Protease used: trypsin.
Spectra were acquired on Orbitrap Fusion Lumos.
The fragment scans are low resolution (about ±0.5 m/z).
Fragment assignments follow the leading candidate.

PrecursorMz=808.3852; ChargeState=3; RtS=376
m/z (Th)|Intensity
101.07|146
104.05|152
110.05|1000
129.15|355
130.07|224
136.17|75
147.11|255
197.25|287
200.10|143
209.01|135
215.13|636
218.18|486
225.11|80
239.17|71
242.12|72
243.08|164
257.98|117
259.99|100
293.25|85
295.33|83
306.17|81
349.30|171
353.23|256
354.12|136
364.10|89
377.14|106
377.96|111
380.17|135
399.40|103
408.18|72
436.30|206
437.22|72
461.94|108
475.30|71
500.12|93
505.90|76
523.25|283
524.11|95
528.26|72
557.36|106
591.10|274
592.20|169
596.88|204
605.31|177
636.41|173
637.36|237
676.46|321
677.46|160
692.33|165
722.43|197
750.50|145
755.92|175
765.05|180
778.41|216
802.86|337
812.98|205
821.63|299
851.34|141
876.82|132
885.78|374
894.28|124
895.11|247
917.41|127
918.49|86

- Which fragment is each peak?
  immonium M 104.05, immonium H 110.05, y1-H2O 129.15, immonium Y 136.17, y1 147.11, a2 215.13, y2 218.18, b2-H2O 225.11, b2 243.08, y3 349.30, b3-H2O 353.23, y4 436.30, y4 iso1 437.22, y5 523.25, y5 iso1 524.11, b10^2+ 605.31, y6 636.41, b5 637.36, y12^2+ 676.46, b12^2+ or a6 722.43, b6 750.50, y8 851.34, y16^2+ or b15^2+ 894.28

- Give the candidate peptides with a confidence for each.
    EIQEHINAHHAYESQISSMAK (confident)

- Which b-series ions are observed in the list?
  b2, b5, b6 and b10.

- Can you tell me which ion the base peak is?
  The ion observed at m/z 110.05 is immonium H. It represents the immonium ion of histidine.

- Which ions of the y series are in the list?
  y1, y2, y3, y4, y5, y6, y8 and y12.

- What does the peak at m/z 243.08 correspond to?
  The signal at m/z 243.08 is annotated b2: the first 2 residues (EI), charge 1+.